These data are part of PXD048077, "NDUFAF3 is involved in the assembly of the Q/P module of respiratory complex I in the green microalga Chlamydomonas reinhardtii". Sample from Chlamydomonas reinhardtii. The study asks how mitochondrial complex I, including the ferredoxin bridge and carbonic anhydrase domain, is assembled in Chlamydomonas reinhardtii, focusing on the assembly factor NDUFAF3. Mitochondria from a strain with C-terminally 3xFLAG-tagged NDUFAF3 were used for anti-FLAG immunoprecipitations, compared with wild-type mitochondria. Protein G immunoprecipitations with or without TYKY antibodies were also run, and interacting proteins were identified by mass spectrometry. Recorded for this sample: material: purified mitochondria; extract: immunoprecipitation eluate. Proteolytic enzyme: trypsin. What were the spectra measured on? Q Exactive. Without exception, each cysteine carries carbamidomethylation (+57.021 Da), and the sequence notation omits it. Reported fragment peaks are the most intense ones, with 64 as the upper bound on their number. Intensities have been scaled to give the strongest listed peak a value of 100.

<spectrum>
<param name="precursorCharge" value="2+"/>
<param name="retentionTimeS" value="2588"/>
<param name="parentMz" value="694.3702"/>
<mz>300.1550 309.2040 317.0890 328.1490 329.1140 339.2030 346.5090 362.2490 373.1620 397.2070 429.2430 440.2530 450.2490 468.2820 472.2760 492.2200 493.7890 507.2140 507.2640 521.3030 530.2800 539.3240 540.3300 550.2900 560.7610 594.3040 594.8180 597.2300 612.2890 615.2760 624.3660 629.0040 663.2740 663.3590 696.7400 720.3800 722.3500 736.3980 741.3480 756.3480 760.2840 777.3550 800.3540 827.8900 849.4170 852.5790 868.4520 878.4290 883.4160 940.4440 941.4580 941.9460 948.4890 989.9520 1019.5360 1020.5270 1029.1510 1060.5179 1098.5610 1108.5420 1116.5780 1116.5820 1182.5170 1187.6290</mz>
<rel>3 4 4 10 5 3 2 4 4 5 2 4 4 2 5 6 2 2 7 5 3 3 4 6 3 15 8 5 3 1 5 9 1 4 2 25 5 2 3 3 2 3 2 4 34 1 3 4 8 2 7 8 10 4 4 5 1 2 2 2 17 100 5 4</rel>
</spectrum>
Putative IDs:
1. SLAPAVEGGVGGFAR - 0.99
Chemical formula: C61H98N18O19; Precursor error: +0.2 ppm; Bonds covered: 9 of 14; Protein: Glycine cleavage system P protein (CHLRE_12g534800v5, A8IVM9); Position in protein: 522-536; Taxon: Chlamydomonas reinhardtii; Residues the ladder does not order: S1-L2, G9-V10, G12-R15
Annotated peaks: 450.25 y4 | 507.26 y5 +G | 663.36 y7 +GV | 720.38 y8 +G | 849.42 y9 +E | 948.49 y10 +V | 1019.54 y11 +A | 1116.58 y12 +P | 1187.63 y13 +A | 594.30 y13^2 | 440.25 b5 | 539.32 b6 +V | 1098.56 y12-H2O | 550.29 y12-NH3^2 | 521.30 b6-H2O | 300.16 AVE internal | 339.20 APAV internal | 397.21 PAVE internal